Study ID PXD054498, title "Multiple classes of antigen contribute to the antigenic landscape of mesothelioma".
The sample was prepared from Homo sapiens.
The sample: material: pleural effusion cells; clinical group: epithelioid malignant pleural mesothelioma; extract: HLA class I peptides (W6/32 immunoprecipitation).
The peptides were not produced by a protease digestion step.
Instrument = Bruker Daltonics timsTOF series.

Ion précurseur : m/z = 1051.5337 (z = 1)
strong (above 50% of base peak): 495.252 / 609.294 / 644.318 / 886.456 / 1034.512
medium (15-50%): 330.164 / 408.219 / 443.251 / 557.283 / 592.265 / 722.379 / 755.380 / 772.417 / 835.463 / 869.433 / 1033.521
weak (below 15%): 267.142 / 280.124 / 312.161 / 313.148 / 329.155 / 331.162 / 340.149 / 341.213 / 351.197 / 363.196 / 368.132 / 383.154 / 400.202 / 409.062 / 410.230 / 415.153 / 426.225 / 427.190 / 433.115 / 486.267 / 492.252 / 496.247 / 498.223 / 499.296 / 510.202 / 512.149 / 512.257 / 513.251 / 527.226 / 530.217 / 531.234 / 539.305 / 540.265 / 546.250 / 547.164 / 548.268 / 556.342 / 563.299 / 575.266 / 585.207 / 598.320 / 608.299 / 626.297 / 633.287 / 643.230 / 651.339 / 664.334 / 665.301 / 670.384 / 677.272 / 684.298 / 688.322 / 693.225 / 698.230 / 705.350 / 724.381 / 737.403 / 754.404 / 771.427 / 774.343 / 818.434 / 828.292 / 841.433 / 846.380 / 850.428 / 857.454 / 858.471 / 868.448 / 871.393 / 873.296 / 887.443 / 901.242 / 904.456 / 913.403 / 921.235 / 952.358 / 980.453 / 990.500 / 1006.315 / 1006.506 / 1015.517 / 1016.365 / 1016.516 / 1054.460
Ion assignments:
y2+: 280.124
y3+: 408.219
y4+: 495.252
y5+: 609.294
y6+: 722.379
y7+: 835.463
b3+: 330.164
b4+: 443.251
b5+: 557.283
b6+: 644.318
b7+: 772.417
b8+: 886.456
y5-NH3+: 592.265
y6-NH3+: 705.350
y7-NH3+: 818.434
b5-NH3+: 540.265
b6-H2O+: 626.297
b7-H2O+: 754.404
b7-NH3+: 755.380
b8-H2O+: 868.448
b8-NH3+: 869.433
a8+: 858.471
p-H2O+: 1033.521
p-NH3+: 1034.512
int(IIN): 341.213
b3+ 13C: 331.162
y4+ 13C: 496.247
Assignment: SEIINSKNF
ID confidence: secure
Monoisotopic mass: 1050.5346 Da; Error: -7.8 ppm; Intensity explained: 66%; Backbone bonds with an ion: 7 of 8; From protein: Transmembrane protein 43 (TMEM43, Q9BTV4); Location: 153-161